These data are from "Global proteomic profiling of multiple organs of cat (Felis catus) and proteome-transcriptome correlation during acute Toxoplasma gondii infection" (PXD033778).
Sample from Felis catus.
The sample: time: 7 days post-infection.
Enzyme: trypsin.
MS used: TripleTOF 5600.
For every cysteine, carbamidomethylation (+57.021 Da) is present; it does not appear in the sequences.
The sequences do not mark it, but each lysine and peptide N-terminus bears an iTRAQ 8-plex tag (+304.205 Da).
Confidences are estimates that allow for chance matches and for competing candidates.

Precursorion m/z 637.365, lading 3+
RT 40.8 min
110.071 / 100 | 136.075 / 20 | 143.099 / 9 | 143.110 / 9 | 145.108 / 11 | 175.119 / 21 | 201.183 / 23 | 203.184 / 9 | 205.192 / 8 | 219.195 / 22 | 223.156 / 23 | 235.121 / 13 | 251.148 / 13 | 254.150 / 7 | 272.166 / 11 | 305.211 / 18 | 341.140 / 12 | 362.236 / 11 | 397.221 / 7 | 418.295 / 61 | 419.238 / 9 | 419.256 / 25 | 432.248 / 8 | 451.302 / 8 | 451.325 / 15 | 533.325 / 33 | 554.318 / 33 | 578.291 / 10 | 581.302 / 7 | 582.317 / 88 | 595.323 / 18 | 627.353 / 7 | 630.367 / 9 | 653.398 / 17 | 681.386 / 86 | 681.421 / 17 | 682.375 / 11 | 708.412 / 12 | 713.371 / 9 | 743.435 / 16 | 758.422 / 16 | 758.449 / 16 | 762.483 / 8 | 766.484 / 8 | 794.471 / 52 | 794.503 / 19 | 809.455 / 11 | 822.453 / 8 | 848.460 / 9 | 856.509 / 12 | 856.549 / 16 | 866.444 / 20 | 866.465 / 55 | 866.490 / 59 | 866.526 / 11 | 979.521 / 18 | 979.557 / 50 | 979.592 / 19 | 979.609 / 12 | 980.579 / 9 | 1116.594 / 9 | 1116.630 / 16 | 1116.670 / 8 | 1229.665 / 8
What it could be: {"GGYVLHIGTIYGSLR": 0.99}
Chemical formula: C81[13C]7H140N23[15N]O23 | Share of listed intensity explained: 52% | Bond coverage: 12 of 14 | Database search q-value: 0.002 | From protein: Alanine--tRNA ligase (AARS1, A0ABI7WAV0) | Protein positions: 570-584 | Species: Felis catus | Order taken from the database: G12-L14
Explained peaks:
  110.071 imm H
  582.317 b3
  681.386 b4
  866.465 y8
  794.471 b5
  979.557 y9
  554.318 a3
  419.256 b2
  223.156 int. LH-CO
  175.119 y1
  136.075 imm Y
  595.323 y5
  305.211 intact tag
  1116.630 y10
  251.148 int. LH
  708.412 y6
  362.236 b1
  809.455 y7
  578.291 y5-NH3
  848.460 y8-H2O
  432.248 y4